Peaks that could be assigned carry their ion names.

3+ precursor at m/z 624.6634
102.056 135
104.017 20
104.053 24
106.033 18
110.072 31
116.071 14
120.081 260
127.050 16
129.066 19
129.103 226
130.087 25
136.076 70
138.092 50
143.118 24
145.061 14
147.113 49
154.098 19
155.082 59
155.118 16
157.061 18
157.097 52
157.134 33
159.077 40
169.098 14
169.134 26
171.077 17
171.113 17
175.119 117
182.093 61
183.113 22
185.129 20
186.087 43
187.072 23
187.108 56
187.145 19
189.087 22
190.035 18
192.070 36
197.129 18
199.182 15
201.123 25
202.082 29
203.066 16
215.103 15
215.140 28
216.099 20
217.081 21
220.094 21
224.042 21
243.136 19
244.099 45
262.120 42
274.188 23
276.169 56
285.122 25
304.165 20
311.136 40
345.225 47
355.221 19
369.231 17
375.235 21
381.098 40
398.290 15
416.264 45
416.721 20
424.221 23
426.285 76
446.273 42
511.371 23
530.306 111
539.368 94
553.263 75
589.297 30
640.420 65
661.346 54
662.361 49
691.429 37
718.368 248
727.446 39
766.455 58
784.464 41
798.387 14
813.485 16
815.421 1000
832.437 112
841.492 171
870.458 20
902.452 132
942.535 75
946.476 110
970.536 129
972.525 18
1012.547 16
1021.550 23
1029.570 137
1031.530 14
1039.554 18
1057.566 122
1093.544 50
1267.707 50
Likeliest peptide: unassigned

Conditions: Source organism: Bacillus subtilis subsp. subtilis str. 168. Experimental condition: strain: 168. Peptides were produced with trypsin as the protease. The mass spectrometer was Q Exactive.